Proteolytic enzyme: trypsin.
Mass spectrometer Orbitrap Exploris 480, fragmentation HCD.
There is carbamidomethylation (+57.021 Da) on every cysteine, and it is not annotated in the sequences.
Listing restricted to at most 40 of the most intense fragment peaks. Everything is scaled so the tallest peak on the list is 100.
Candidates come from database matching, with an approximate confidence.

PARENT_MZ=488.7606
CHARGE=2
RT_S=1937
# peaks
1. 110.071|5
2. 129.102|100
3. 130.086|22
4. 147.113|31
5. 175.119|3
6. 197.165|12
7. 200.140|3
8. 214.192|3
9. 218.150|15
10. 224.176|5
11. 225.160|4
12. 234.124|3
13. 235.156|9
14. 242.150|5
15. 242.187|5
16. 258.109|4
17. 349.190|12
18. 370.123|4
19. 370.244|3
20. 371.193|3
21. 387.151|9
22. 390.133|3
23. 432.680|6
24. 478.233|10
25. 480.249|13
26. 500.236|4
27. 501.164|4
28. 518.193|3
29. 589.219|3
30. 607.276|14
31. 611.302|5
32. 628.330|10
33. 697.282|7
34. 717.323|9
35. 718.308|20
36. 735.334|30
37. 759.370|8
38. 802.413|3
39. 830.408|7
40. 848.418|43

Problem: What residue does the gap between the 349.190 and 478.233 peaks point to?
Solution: The separation is 129.043, consistent with glutamate (E) at residue mass 129.043.

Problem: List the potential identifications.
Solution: KLQEEMAK
Confidence: 99%

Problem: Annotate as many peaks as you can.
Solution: 129.102 is y1-H2O, 130.086 is y1-NH3, 147.113 is y1, 200.140 is y2-H2O, 214.192 is a2, 218.150 is y2, 224.176 is b2-H2O, 225.160 is b2-NH3, 242.150 is internal-LQ, 242.187 is b2, 258.109 is internal-QE, 349.190 is y3, 370.244 is b3, 371.193 is internal-LQE, 387.151 is internal-QEE, 390.133 is internal-EEM, 478.233 is y4, 480.249 is parent-NH3^2, 500.236 is internal-LQEE, 518.193 is internal-QEEM, 607.276 is y5, 611.302 is b5-NH3, 628.330 is b5, 717.323 is y6-H2O, 718.308 is y6-NH3, 735.334 is y6, 759.370 is b6, 802.413 is a7, 830.408 is b7, 848.418 is y7

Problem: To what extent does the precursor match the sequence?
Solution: From the calculated m/z, 488.7602, an error of +0.7 ppm follows.

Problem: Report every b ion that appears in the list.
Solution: b2, b3, b5, b6 and b7.

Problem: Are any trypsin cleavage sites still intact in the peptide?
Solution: Missed cleavage count: 1; located after K1.

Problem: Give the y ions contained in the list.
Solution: y1, y2, y3, y4, y5, y6 and y7.